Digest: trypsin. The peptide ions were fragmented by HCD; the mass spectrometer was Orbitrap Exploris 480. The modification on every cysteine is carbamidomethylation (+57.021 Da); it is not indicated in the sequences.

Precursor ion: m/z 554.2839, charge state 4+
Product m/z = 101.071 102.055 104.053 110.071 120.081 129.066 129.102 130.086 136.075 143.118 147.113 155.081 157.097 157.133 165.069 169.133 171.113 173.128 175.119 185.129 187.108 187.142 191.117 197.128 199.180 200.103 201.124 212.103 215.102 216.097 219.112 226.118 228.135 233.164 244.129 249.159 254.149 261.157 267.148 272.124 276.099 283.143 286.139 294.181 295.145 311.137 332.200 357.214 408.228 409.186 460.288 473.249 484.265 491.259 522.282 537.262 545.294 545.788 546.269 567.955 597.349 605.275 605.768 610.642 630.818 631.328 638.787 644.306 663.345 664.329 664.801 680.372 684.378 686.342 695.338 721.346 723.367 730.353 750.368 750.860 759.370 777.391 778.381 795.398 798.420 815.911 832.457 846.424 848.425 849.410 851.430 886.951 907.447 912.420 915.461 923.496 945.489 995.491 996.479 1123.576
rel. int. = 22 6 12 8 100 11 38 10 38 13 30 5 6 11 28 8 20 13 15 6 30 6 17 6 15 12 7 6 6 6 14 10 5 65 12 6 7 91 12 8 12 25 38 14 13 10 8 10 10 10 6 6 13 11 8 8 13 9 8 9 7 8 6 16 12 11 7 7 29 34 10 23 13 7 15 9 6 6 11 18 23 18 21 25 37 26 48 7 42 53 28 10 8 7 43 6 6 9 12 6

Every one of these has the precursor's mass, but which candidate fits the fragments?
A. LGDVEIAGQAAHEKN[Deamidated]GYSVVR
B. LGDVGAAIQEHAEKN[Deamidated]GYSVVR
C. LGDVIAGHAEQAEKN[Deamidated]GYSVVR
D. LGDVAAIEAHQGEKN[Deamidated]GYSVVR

Candidate B.

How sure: high, 99%
Peak annotations: 101.071 Q immonium, 102.055 E immonium, 110.071 H immonium, 136.075 Y immonium, 143.118 a2, 171.113 b2, 175.119 y1, 200.103 internal GAA, 228.135 internal VGA, 272.124 internal GDV, 286.139 b3, 460.288 y4, 567.955 y15^3+, 610.642 y17^3+, 630.818 y11^2+, 663.345 y6-17, 680.372 y6, 695.338 y12^2+, 750.368 y13-18^2+, 750.860 y13-17^2+, 759.370 y13^2+, 777.391 y7-18, 795.398 y7, 815.911 y14^2+, 851.430 y15^2+, 886.951 y16^2+, 915.461 y17^2+, 923.496 y8, 1123.576 y10